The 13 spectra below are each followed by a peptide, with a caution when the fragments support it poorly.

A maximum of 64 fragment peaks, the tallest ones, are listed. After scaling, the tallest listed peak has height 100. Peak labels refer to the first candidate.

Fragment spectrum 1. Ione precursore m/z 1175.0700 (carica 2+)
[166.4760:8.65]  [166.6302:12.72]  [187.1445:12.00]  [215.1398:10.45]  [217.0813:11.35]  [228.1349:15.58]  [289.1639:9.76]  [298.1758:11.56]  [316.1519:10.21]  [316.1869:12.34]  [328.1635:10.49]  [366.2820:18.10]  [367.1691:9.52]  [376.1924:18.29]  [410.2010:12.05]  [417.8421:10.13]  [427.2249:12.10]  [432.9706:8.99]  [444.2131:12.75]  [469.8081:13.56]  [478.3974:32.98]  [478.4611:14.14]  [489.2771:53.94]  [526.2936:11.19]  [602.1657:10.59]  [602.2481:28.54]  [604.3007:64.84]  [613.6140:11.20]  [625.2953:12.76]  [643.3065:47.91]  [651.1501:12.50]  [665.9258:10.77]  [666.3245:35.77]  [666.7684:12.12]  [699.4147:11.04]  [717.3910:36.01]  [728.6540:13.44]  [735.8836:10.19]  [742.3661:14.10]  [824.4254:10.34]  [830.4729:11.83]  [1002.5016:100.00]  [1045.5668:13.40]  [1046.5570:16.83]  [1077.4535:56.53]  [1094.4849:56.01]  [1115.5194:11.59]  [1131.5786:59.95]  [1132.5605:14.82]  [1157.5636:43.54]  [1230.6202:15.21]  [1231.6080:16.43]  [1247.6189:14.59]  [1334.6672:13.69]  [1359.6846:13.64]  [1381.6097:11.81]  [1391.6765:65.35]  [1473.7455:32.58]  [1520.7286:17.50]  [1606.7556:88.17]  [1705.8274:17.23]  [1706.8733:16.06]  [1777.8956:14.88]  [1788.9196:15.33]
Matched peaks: y15 = 1606.7556 | y13 = 1391.6765 | y5 = 604.3007 | y4 = 489.2771 | b6 = 643.3065 | y6 = 717.3910 | y3 = 376.1924 | y16 = 1705.8274 | y11-NH3 = 1230.6202 | y11 = 1247.6189 | b7 = 742.3661 | y12 = 1334.6672 | y9 = 1045.5668 | b6-H2O = 625.2953 | b4 = 444.2131 | y7 = 830.4729 | b2 = 217.0813 | QQA internal = 328.1635 | b3 = 316.1519 | y2 = 289.1639
Likeliest peptide: SEVQQAVSQGSSDSQILDLSNR isolated at M+1, probable, 90%
Matched intensity: 38% | Protein's organism: Homo sapiens | Neutral mass: 2348.125 Da (M+1 peak)

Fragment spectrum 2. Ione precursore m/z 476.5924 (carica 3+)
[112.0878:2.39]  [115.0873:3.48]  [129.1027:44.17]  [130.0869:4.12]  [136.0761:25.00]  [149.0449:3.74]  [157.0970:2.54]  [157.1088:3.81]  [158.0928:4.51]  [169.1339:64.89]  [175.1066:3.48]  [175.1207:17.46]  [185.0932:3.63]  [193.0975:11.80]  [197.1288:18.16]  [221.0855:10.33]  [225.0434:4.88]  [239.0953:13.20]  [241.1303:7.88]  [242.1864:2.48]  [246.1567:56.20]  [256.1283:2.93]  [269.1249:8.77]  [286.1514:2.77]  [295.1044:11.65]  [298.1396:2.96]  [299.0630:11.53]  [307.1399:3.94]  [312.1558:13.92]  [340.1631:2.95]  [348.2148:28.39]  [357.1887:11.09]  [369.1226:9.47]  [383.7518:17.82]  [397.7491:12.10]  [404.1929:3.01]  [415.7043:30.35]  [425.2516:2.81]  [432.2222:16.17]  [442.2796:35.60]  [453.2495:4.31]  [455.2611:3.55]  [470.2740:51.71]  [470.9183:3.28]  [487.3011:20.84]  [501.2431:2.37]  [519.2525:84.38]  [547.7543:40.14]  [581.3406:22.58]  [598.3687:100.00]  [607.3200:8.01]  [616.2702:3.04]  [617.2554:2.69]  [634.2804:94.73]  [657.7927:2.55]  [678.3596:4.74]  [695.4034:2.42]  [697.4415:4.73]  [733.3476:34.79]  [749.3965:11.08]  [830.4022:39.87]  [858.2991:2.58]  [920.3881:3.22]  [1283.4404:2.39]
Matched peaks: b5 = 598.3687 | y6 = 634.2804 | y5 = 519.2525 | PV-CO internal = 169.1339 | y2 = 246.1567 | b4 = 470.2740 | y8 = 830.4022 | a4 = 442.2796 | y7 = 733.3476 | y8(2+) = 415.7043 | b6(2+) = 348.2148 | b5-NH3 = 581.3406 | PV internal = 197.1288 | y1 = 175.1207 | y4 = 432.2222 | PVD internal = 312.1558 | b7(2+) = 397.7491 | b3 = 357.1887 | b2-NH3 = 269.1249 | y1-NH3 = 158.0928 | b4-NH3 = 453.2495 | y1-H2O = 157.1088 | b8(2+) = 455.2611 | prec-NH3(3+) = 470.9183 | y6-H2O = 616.2702 | b3-NH3 = 340.1631 | b2 = 286.1514 | y6-NH3 = 617.2554 | LK internal = 242.1864 | imm. R-NH3 = 112.0878 | y5-H2O = 501.2431
Likeliest peptide: REALKPVDSGEAR, confident, 99%
Matched intensity: 72% | Protein's organism: Homo sapiens | Neutral mass: 1426.755 Da

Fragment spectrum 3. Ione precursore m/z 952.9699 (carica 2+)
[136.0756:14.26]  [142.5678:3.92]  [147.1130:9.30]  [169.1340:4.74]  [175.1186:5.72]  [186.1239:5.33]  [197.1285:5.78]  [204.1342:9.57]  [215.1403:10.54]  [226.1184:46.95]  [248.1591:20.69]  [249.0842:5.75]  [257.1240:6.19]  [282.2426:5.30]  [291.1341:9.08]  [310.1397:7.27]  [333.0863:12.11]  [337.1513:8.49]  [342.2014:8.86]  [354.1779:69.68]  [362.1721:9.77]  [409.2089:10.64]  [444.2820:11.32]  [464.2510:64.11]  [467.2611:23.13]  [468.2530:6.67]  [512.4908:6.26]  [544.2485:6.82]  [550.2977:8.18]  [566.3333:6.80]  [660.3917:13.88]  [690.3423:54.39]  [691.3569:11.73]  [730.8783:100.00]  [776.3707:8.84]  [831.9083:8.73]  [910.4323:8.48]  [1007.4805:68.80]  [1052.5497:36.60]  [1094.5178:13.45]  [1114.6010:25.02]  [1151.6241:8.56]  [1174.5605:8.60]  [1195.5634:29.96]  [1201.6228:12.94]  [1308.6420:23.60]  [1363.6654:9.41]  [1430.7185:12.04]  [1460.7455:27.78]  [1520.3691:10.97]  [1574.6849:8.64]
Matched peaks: y9 = 1007.4805 | y4 = 464.2510 | y6 = 690.3423 | y11 = 1195.5634 | y12 = 1308.6420 | imm. Y = 136.0756 | y10 = 1094.5178 | a2 = 215.1403 | y2 = 204.1342 | y1 = 147.1130 | y15(2+) = 831.9083 | y8 = 910.4323 | y2-H2O = 186.1239
Likeliest peptide: ELPQQ(+0.98)LTSPGYPEPYGK, likely, 70%; alternatively ELPQ(+0.98)QLTSPGYPEPYGK, unlikely, 25%
Same sequence; the site is what is uncertain.
Protein's organism: Homo sapiens | Neutral mass: 1903.925 Da

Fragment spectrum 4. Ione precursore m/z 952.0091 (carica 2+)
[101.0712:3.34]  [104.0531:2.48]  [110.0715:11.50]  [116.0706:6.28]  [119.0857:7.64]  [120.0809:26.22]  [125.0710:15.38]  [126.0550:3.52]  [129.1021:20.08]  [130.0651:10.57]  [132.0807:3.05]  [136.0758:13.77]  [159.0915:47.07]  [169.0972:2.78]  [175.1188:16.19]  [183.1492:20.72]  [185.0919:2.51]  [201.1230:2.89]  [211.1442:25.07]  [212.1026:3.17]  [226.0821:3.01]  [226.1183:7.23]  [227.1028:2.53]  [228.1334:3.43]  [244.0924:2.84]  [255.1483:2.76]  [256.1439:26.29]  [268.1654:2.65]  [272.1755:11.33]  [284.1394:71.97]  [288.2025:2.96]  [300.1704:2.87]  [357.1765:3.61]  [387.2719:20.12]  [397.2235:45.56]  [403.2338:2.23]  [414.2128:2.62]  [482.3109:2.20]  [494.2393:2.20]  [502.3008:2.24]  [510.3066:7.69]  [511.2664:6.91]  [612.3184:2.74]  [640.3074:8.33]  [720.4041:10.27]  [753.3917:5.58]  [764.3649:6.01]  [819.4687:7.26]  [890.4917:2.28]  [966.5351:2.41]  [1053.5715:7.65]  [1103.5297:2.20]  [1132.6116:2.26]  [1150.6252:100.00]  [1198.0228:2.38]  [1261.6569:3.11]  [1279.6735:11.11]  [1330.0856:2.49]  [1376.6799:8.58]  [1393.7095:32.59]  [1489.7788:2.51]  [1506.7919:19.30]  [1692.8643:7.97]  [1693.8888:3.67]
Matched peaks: y10 = 1150.6252 | PW internal = 284.1394 | imm. W = 159.0915 | b3 = 397.2235 | y12 = 1393.7095 | PW-CO internal = 256.1439 | imm. F = 120.0809 | b2 = 211.1442 | a2 = 183.1492 | y3 = 387.2719 | y13 = 1506.7919 | y1 = 175.1188 | WL-CO internal = 272.1755 | y11 = 1279.6735 | y6 = 720.4041 | y12-NH3 = 1376.6799 | PWLNE internal = 640.3074 | y14 = 1692.8643 | b4 = 510.3066 | y9 = 1053.5715 | y7 = 819.4687 | PWLN internal = 511.2664 | b6 = 753.3917 | LNE internal = 357.1765 | LN internal = 228.1334 | y11-H2O = 1261.6569 | NE-H2O internal = 226.0821 | y2 = 288.2025 | WL internal = 300.1704 | NE internal = 244.0924 | WLN internal = 414.2128 | EP internal = 227.1028 | PS internal = 185.0919 | y13-NH3 = 1489.7788 | y8 = 966.5351 | y10-H2O = 1132.6116 | y4 = 502.3008 | a4 = 482.3109
Likeliest peptide: IPWLNEPSFVFADVIR, confident, 99%
Matched intensity: 80% | Protein's organism: Homo sapiens | Neutral mass: 1902.004 Da

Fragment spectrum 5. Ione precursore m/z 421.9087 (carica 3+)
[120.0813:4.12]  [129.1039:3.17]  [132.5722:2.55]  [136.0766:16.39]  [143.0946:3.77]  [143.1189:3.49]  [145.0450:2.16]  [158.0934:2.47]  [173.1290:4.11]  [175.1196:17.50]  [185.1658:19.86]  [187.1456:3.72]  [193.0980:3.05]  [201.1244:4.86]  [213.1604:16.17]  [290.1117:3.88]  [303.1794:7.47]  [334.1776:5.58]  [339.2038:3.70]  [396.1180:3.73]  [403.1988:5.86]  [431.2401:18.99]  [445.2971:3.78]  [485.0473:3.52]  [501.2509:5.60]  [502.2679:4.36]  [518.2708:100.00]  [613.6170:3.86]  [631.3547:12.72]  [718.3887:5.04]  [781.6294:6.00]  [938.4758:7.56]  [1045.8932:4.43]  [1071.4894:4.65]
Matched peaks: y4 = 518.2708 | a2 = 185.1658 | y3 = 431.2401 | y1 = 175.1196 | imm. Y = 136.0766 | b2 = 213.1604 | y5 = 631.3547 | y8 = 938.4758 | y2 = 303.1794 | IGY internal = 334.1776 | y6 = 718.3887 | SI internal = 201.1244 | SI-CO internal = 173.1290 | y1-NH3 = 158.0934
Likeliest peptide: IVIGYSISQQR, confident, 99%
Matched intensity: 75% | Protein's organism: Homo sapiens | Neutral mass: 1262.704 Da

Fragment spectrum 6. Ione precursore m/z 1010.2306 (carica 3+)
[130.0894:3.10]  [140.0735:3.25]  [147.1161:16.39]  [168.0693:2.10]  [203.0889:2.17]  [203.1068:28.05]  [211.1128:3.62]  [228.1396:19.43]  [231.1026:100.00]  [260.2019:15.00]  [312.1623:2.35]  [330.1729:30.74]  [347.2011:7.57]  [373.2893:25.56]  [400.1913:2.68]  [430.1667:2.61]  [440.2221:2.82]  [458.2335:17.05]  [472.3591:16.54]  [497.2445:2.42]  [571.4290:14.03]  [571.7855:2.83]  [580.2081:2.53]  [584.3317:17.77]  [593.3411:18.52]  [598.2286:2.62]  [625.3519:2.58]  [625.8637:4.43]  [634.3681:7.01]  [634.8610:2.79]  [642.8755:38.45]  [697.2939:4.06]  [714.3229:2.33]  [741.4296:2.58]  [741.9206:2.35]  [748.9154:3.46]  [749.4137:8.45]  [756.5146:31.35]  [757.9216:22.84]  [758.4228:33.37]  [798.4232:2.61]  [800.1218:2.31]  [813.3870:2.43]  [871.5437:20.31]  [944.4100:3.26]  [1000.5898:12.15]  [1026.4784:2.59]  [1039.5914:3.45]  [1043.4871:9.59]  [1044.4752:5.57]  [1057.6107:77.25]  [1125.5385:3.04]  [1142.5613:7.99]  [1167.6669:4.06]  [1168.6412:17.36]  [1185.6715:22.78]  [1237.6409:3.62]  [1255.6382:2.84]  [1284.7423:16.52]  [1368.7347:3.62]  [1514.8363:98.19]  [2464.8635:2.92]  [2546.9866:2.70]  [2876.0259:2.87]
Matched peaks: y14 = 1514.8363 | y14(2+)+i = 758.4228 | y14(2+) = 757.9216 | y11-H2O(2+) = 584.3317 | y11-NH3 = 1168.6412 | y2 = 260.2019 | y5 = 571.4290 | b14-NH3(2+)+i = 749.4137 | b13-NH3 = 1368.7347 | b14-NH3(2+) = 748.9154 | y10-H2O = 1039.5914
Likeliest peptide: LPGQPPTQDIKPIKTEVQGEDGQVVLIK isolated at M+1, unlikely, 25%; alternatively LPGQ(+0.98)PPTQDIKPIKTEVQGEDGQVVLIK, unlikely, 15%; alternatively LPGQPPTQ(+0.98)DIKPIKTEVQGEDGQVVLIK, unlikely, 10%; alternatively LPGQPPTQDIKPIKTEVQ(+0.98)GEDGQVVLIK, unlikely, 5%; alternatively other, possible, 45%
Neutral mass: 3027.670 Da (M+1 peak)

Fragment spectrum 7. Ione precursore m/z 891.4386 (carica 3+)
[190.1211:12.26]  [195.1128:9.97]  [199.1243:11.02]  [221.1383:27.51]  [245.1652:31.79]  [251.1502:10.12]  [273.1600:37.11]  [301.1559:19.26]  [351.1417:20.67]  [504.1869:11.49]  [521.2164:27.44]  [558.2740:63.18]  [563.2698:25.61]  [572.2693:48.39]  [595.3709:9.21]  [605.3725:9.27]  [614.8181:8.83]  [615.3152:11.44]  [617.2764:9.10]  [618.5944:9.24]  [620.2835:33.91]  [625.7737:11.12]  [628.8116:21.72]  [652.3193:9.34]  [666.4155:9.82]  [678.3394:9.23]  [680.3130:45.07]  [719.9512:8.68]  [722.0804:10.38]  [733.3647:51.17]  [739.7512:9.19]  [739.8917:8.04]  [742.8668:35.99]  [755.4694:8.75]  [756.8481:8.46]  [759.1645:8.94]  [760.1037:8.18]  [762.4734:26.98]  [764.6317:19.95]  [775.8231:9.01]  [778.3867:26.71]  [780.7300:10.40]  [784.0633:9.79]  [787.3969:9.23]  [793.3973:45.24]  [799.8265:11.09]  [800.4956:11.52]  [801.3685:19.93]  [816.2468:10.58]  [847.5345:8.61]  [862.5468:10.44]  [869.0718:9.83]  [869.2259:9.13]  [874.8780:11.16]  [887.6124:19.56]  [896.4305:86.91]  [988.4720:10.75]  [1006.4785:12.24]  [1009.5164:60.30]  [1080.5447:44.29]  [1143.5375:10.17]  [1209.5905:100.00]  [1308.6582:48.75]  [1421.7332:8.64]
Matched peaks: y10 = 1209.5905 | y7 = 896.4305 | y8 = 1009.5164 | y6 = 733.3647 | y11 = 1308.6582 | b7-NH3 = 793.3973 | b6-NH3 = 680.3130 | y9 = 1080.5447 | y5 = 620.2835 | y4 = 521.2164 | y4-NH3 = 504.1869 | y17(2+) = 988.4720 | HL internal = 251.1502 | b11-H2O(2+) = 617.2764 | y12 = 1421.7332
Likeliest peptide: AFVNQHLC(+57.02)GSHLVEALYLVC(+57.02)GER, probable, 90%
Matched intensity: 43% | Neutral mass: 2671.294 Da

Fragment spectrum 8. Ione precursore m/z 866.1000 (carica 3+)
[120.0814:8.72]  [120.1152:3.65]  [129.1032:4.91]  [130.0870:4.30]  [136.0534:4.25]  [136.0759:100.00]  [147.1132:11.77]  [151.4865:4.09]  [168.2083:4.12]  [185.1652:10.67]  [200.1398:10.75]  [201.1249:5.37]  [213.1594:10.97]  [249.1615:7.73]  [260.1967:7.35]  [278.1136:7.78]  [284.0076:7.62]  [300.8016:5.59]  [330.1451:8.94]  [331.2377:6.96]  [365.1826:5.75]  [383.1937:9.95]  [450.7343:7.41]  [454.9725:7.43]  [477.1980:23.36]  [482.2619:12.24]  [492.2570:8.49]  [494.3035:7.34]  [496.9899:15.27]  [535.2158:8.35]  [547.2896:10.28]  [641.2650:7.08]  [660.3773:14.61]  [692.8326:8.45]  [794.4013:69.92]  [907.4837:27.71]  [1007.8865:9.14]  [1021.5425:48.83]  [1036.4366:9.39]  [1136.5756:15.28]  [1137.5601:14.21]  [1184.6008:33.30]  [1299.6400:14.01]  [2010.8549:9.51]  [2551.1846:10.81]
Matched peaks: imm. Y = 136.0759 | y7 = 794.4013 | y9 = 1021.5425 | y10 = 1184.6008 | y8 = 907.4837 | PSYE internal = 477.1980 | b10 = 1136.5756 | b6 = 660.3773 | b11 = 1299.6400 | y1 = 147.1132 | b2 = 213.1594 | a2 = 185.1652 | b5 = 547.2896 | YN internal = 278.1136 | y2 = 260.1967 | y4 = 494.3035 | y3 = 331.2377 | y1-H2O = 129.1032 | y1-NH3 = 130.0870
Likeliest peptide: IVGYNLPSYEYLYNLGDQYALK, probable, 90%
Matched intensity: 67% | Protein's organism: Homo sapiens | Neutral mass: 2595.278 Da

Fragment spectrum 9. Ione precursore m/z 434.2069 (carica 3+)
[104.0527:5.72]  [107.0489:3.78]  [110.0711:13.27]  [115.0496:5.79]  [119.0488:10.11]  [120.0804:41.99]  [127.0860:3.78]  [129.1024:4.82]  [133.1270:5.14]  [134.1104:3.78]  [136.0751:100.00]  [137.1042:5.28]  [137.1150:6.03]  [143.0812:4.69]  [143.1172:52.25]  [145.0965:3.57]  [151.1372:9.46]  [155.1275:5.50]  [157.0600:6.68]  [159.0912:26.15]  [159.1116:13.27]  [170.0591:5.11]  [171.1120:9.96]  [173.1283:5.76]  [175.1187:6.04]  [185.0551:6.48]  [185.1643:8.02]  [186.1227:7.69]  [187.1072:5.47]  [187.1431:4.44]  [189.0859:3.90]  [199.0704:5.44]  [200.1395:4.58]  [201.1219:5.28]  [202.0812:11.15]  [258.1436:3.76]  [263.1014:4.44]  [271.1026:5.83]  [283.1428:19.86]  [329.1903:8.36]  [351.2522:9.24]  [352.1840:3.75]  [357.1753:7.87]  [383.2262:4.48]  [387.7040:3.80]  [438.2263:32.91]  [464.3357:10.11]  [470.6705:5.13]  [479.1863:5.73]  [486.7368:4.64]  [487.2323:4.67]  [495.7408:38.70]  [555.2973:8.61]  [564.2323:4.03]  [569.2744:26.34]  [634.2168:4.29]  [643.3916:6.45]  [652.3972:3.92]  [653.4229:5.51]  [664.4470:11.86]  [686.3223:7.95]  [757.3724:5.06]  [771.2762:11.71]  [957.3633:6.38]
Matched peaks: imm. Y = 136.0751 | imm. F = 120.0804 | y9(2+) = 495.7408 | y8(2+) = 438.2263 | y10(2+) = 569.2744 | a2 = 283.1428 | y5-NH3 = 555.2973 | y3 = 329.1903 | y1 = 175.1187 | imm. M = 104.0527 | y7-NH3 = 757.3724 | y9-NH3(2+) = 487.2323 | y9-H2O(2+) = 486.7368 | FD internal = 263.1014 | y7(2+) = 387.7040 | y6(2+) = 352.1840
Likeliest peptide: YFDTAMSRPGR, confident, 99%
Matched intensity: 45% | Neutral mass: 1299.599 Da

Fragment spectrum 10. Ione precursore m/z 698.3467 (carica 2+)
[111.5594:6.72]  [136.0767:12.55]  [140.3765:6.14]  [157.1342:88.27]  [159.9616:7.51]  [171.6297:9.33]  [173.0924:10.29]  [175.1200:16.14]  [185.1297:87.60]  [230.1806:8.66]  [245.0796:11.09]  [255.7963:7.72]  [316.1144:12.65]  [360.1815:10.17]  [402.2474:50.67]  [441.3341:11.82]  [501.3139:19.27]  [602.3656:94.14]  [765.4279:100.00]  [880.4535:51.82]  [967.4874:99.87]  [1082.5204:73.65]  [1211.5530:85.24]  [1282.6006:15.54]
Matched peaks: y6 = 765.4279 | y8 = 967.4874 | y5 = 602.3656 | a2 = 157.1342 | b2 = 185.1297 | y10 = 1211.5530 | y9 = 1082.5204 | y7 = 880.4535 | y3 = 402.2474 | y4 = 501.3139 | y1 = 175.1200 | y11 = 1282.6006 | AED internal = 316.1144 | imm. Y = 136.0767 | ED internal = 245.0796
Likeliest peptide: LAEDSDYTVQVR, confident, 99%
Matched intensity: 91% | Protein's organism: Homo sapiens | Neutral mass: 1394.679 Da

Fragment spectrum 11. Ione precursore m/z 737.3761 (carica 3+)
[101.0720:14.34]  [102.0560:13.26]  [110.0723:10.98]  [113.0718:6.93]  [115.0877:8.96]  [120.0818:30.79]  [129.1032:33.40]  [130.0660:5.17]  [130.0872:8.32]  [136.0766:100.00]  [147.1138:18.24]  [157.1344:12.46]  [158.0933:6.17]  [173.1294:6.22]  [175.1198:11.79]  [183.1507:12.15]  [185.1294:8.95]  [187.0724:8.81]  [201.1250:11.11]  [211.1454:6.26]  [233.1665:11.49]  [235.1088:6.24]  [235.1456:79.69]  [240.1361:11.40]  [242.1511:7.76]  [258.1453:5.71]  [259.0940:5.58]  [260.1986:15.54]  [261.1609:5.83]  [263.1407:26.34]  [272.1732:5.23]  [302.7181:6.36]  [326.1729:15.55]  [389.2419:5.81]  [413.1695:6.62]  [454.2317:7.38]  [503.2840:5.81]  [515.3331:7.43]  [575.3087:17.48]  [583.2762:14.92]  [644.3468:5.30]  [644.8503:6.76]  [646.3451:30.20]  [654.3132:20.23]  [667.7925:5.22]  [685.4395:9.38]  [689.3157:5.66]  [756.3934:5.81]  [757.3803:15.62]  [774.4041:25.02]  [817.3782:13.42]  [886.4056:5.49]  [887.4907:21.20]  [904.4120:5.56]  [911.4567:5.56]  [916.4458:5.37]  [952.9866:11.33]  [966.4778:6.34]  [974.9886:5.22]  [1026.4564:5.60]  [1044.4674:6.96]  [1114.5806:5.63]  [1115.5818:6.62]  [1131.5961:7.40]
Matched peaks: imm. Y = 136.0766 | a2 = 235.1456 | y6 = 646.3451 | b2 = 263.1407 | y7 = 774.4041 | y8 = 887.4907 | PLDQEA internal = 654.3132 | y5 = 575.3087 | y7-NH3 = 757.3803 | PLD internal = 326.1729 | y2 = 260.1986 | PLDQE internal = 583.2762 | imm. Q = 101.0720 | imm. E = 102.0560 | PL-CO internal = 183.1507 | EK-H2O internal = 240.1361 | GE internal = 187.0724 | IQ internal = 242.1511 | PLDQ internal = 454.2317 | y10-NH3+i = 1115.5818 | PL internal = 211.1454 | AY internal = 235.1088 | y7-H2O = 756.3934 | y3 = 389.2419 | EK internal = 258.1453 | y10-NH3 = 1114.5806 | EE internal = 259.0940 | b8 = 916.4458
Likeliest peptide: YVPLDQEAYSR(+0.98)IQAGEEKL, probable, 95%
Matched intensity: 60% | Protein's organism: Homo sapiens | Neutral mass: 2209.106 Da

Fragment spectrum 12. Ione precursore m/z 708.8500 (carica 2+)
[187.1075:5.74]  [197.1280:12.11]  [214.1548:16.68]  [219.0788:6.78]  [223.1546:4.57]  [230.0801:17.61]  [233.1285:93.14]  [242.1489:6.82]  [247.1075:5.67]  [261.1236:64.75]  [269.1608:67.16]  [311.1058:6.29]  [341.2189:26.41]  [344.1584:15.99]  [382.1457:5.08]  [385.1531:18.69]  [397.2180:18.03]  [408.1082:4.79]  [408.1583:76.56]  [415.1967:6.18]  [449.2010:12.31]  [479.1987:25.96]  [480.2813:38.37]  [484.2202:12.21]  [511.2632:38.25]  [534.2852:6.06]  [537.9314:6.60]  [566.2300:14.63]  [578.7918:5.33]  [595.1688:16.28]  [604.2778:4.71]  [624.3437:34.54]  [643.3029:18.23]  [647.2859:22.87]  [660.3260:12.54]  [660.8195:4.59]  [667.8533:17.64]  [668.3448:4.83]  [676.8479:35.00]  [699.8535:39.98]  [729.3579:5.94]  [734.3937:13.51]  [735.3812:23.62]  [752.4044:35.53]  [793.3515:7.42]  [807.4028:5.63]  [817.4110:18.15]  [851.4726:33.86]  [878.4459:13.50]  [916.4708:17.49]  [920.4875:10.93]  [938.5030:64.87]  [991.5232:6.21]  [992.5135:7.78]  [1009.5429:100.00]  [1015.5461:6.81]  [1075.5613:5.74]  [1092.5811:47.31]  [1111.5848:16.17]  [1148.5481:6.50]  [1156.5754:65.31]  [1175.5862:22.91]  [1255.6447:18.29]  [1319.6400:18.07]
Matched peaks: y10 = 1009.5429 | a2 = 233.1285 | b3 = 408.1583 | y2 = 269.1608 | y11 = 1156.5754 | y9 = 938.5030 | b2 = 261.1236 | y11-CH4SO = 1092.5811 | y5 = 511.2632 | y7 = 752.4044 | prec-CH4SO(2+) = 676.8479 | y6 = 624.3437 | y8 = 851.4726 | VQL internal = 341.2189 | b4 = 479.1987 | y7-NH3 = 735.3812 | b6-H2O = 647.2859 | y12-CH4SO = 1255.6447 | b12(2+) = 643.3029 | y12 = 1319.6400 | y4 = 397.2180 | QL-CO internal = 214.1548 | b3-CH4SO = 344.1584 | b5 = 566.2300 | y12(2+) = 660.3260 | y9-H2O = 920.4875 | y10-NH3 = 992.5135 | b7 = 793.3515 | QL internal = 242.1489 | M(+15.99)A internal = 219.0788 | b11 = 1148.5481 | YM(+15.99) internal = 311.1058 | y10-H2O = 991.5232 | b4-CH4SO = 415.1967 | b7-CH4SO = 729.3579 | SV internal = 187.1075 | y11(2+) = 578.7918 | YM(+15.99)A internal = 382.1457
Likeliest peptide: PYM(+15.99)ASVQLNGAHL, confident, 99%
Matched intensity: 76% | Protein's organism: Homo sapiens | Neutral mass: 1415.685 Da

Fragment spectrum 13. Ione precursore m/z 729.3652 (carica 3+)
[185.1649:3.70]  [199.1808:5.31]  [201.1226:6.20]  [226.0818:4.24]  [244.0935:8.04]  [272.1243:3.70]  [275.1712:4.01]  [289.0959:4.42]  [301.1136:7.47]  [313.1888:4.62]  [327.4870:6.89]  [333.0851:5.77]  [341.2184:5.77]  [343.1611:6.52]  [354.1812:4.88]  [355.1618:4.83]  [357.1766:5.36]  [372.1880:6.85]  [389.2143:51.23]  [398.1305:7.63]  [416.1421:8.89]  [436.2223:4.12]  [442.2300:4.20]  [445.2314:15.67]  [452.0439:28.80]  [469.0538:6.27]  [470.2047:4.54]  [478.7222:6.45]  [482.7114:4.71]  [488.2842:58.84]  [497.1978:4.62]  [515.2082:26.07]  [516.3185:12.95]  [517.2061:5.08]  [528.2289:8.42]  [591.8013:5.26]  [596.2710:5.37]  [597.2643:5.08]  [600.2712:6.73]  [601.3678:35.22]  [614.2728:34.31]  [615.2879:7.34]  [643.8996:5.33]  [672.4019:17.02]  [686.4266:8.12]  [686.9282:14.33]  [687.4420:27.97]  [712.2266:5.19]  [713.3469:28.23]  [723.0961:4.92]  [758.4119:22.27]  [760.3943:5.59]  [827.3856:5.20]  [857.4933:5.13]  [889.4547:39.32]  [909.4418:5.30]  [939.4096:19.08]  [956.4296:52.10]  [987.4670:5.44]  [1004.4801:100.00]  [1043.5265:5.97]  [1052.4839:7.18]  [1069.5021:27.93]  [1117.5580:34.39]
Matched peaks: y9 = 1004.4801 | y4 = 488.2842 | b9 = 956.4296 | y3 = 389.2143 | y8 = 889.4547 | y5 = 601.3678 | y10 = 1117.5580 | b6 = 614.2728 | b7 = 713.3469 | b10 = 1069.5021 | b5 = 515.2082 | b9-NH3 = 939.4096 | y6 = 672.4019 | y8(2+) = 445.2314 | b4 = 416.1421 | QD internal = 244.0935 | b4-H2O = 398.1305 | b3 = 301.1136 | b10-NH3 = 1052.4839 | y3-NH3 = 372.1880 | QDV internal = 343.1611 | GAIV internal = 341.2184 | DC(+57.02)G internal = 333.0851 | y9-NH3 = 987.4670 | b6-H2O = 596.2710 | NEL internal = 357.1766 | b8 = 827.3856 | VVN internal = 313.1888 | b5-H2O = 497.1978 | C(+57.02)GA internal = 289.0959 | QDVV internal = 442.2300 | y2 = 275.1712
Likeliest peptide: N(+0.98)GQDVVVNELIDC(+57.02)GAIVNQK, probable, 95%
Matched intensity: 72% | Protein's organism: Homo sapiens | Neutral mass: 2185.074 Da

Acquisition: Source organism: Homo sapiens. Acquired with HCD fragmentation.